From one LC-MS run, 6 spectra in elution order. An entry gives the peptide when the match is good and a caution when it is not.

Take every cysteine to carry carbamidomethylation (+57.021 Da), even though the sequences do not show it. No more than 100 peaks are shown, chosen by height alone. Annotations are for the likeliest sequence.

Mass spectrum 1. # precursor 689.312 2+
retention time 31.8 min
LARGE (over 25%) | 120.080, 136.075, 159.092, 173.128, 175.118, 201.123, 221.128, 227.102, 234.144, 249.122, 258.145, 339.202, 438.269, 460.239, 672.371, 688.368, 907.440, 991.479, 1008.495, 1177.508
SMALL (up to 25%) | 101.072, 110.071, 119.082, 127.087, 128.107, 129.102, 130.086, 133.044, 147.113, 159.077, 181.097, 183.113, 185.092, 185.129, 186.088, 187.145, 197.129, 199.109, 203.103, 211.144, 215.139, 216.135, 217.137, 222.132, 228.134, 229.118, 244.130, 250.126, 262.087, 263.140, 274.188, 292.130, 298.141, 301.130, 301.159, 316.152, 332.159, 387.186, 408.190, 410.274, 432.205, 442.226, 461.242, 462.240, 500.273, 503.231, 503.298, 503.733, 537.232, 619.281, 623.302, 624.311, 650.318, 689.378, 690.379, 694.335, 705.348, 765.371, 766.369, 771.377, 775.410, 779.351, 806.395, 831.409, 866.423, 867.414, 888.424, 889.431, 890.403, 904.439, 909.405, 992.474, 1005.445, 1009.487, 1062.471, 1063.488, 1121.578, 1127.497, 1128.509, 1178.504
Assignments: 129.102 = y1-H2O+, 130.086 = y1-NH3+, 133.044 = imm C(cam), 147.113 = y1+, 173.128 = a2+, 183.113 = b2-H2O+, 201.123 = b2+, 298.141 = b3-H2O+, 316.152 = b3+, 408.190 = y3+, 503.231 = y8++, 503.733 = y8++ isotope, 537.232 = y4+, 650.318 = y5+, 779.351 = y6+, 890.403 = y7-H2O+, 1005.445 = y8+, 1062.471 = y9+, 1177.508 = y10+, 1178.504 = y10+ isotope
Proposed peptide: SLDGPEEIECTK - almost certain, 99%
Bonds covered: 8 of 11 | Cleavage: one end was not made by the enzyme | Order taken from the database: S1-L2, P5-E6, C10-T11

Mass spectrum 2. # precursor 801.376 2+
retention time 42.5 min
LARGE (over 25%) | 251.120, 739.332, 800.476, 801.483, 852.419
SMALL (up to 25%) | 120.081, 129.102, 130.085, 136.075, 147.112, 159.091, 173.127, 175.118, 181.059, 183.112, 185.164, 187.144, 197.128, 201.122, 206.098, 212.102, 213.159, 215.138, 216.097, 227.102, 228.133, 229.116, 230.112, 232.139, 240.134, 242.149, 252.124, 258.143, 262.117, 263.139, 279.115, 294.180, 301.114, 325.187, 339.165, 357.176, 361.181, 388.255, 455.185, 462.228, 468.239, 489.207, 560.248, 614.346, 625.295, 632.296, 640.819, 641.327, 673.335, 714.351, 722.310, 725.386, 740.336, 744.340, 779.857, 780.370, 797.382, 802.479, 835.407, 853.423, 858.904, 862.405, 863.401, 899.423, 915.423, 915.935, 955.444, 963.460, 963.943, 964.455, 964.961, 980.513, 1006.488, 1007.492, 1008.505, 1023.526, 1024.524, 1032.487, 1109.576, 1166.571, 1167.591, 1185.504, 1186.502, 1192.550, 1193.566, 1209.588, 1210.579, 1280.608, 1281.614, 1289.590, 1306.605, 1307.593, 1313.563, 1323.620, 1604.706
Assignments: none
Proposed peptide: no confident match

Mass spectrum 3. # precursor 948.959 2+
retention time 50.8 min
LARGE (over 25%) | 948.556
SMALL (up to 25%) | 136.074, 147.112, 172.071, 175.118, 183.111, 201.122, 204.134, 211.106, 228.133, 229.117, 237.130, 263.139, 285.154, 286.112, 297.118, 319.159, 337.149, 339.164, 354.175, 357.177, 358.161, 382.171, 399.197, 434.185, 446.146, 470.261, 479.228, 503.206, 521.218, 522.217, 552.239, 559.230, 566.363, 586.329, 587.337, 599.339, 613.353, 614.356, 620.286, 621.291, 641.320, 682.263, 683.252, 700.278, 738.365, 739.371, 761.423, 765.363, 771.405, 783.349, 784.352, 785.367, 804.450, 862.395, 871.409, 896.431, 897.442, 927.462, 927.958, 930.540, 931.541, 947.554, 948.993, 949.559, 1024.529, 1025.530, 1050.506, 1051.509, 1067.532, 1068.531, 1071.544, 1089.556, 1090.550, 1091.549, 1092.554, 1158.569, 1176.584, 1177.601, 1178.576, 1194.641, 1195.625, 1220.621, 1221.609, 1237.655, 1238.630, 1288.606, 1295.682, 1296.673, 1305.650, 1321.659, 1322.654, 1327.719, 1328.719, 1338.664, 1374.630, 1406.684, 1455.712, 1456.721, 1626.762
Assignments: 136.074 = imm Y, 147.112 = y1+, 172.071 = internal NG, 204.134 = y2+, 211.106 = b2-NH3+, 228.133 = b2+, 263.139 = internal YV, 285.154 = b3+, 286.112 = internal NGN, 319.159 = y3+, 382.171 = b4-NH3+, 399.197 = b4+, 434.185 = y4+, 446.146 = internal NGNC, 503.206 = y5-H2O+, 521.218 = y5+, 522.217 = y5+ isotope, 559.230 = b5+, 620.286 = y6+, 621.291 = y6+ isotope, 783.349 = y7+, 784.352 = y7+ isotope, 896.431 = y8+, 897.442 = y8+ isotope, 1050.506 = y9-NH3+, 1051.509 = y9-NH3+ isotope, 1067.532 = y9+, 1068.531 = y9+ isotope, 1220.621 = y11-NH3+, 1321.659 = y12-NH3+, 1322.654 = y12-NH3+ isotope
Proposed peptide: INGNCTGIK(+43.01)IYVSDDGK - highly likely, 90%
Bonds covered: 13 of 16 | Order taken from the database: I1-N2, T6-I8

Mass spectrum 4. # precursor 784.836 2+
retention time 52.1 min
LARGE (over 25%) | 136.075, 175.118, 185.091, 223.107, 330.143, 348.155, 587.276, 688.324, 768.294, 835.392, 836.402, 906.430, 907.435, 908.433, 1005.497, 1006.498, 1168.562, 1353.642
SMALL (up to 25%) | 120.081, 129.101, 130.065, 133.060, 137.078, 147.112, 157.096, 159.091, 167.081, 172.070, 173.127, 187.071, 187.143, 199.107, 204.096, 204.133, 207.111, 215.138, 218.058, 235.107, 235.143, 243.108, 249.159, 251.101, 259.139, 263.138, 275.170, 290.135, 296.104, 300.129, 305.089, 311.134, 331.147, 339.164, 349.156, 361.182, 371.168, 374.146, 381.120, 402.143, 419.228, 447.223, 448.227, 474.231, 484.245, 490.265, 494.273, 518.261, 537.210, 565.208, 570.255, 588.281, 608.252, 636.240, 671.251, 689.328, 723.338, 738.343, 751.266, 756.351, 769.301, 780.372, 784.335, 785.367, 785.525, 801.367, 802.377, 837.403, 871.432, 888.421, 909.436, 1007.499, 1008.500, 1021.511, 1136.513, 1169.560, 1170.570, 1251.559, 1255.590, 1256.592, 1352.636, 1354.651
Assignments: 133.060 = y1+, 136.075 = imm Y, 137.078 = imm Y isotope, 159.091 = imm W, 187.071 = y2-NH3+, 204.096 = y2+, 290.135 = a2+, 671.251 = y6+, 751.266 = y7-NH3+, 768.294 = y7+, 769.301 = y7+ isotope, 801.367 = b7+, 802.377 = b7+ isotope, 1251.559 = y12+
Proposed peptide: WMAGNQLPSGCYAN - more likely than not, 80%; other - less likely, 20%

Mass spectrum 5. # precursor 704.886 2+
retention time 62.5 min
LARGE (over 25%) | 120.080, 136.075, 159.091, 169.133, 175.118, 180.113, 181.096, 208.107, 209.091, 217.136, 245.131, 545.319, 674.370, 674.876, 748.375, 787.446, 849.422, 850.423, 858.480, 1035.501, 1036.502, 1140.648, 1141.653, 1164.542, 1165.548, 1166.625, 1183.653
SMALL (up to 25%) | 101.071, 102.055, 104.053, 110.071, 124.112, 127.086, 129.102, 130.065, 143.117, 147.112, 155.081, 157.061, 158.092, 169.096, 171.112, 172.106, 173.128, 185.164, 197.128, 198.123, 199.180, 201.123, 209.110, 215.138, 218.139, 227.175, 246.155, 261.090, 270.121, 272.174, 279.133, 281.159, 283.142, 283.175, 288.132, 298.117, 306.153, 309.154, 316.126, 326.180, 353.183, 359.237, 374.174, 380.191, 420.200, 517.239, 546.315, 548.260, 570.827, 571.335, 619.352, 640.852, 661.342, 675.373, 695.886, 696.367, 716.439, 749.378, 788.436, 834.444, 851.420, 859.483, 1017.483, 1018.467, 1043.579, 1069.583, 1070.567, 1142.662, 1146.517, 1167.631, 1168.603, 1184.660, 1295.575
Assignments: 101.071 = a1+, 102.055 = imm E, 158.092 = y1-NH3+, 159.091 = imm W, 175.118 = y1+, 198.123 = a2+, 208.107 = b2-H2O+, 209.091 = b2-NH3+, 209.110 = b2-H2O+ isotope, 246.155 = y2+, 326.180 = internal PGK(+43.01), 359.237 = y3+, 380.191 = b4+, 545.319 = y4+, 640.852 = y11++, 695.886 = p-H2O++, 696.367 = p-NH3++, 787.446 = y6+, 858.480 = y7+, 859.483 = y7+ isotope, 1069.583 = y9-NH3+, 1166.625 = y10-NH3+, 1167.631 = y10-NH3+ isotope, 1183.653 = y10+, 1184.660 = y10+ isotope
Proposed peptide: QPPGK(+43.01)ALEWLAR - highly likely, 90%
Bonds covered: 9 of 11 | Order taken from the database: P3-G4, L7-E8

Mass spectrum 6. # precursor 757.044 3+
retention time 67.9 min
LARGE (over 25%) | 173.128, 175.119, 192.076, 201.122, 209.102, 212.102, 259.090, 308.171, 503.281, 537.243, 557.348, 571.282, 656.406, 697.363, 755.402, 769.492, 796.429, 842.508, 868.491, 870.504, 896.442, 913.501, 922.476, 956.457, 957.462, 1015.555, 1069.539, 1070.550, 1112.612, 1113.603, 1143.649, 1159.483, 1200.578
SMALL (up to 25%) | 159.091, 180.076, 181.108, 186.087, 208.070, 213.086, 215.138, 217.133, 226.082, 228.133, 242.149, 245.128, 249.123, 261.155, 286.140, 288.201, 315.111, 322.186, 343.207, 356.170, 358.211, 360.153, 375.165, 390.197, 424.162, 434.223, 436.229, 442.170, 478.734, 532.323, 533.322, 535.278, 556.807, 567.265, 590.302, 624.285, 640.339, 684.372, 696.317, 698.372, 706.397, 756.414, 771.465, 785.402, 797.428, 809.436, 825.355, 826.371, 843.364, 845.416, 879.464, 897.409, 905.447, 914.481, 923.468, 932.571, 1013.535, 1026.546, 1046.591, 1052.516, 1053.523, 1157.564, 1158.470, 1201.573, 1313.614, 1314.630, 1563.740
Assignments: 181.108 = a2+, 209.102 = b2+, 261.155 = y3+, 308.171 = b3+, 390.197 = y4+, 436.229 = b4+, 478.734 = y9++, 503.281 = y5+, 535.278 = b9++, 590.302 = b5-NH3+, 640.339 = y6+, 697.363 = y7+, 698.372 = y7+ isotope, 706.397 = b6+, 796.429 = y8+, 797.428 = y8+ isotope, 905.447 = b8-NH3+, 922.476 = b8+, 956.457 = y9+, 957.462 = y9+ isotope, 1052.516 = b9-NH3+, 1053.523 = b9-NH3+ isotope, 1069.539 = b9+, 1070.550 = b9+ isotope, 1200.578 = b10+, 1201.573 = b10+ isotope, 1563.740 = y14+
Proposed peptide: AHVQK(+43.01)VTDFMLCVGHLEGGK - highly likely, 90%
Bonds covered: 14 of 19 | Order taken from the database: A1-H2, K5-V6, T7-D8, G18-K20

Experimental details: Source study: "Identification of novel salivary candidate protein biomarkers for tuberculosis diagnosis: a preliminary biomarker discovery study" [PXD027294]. The sample material stems from Homo sapiens. Saliva from people presenting with symptoms suggestive of tuberculosis was profiled by label-free shotgun proteomics to find candidate diagnostic protein biomarkers. Eleven confirmed TB cases were age-matched with eleven patients with other respiratory diseases, and pooled TB and non-TB samples were also run. Protease: trypsin. The peptide ions were fragmented by HCD; the mass spectrometer was Q Exactive.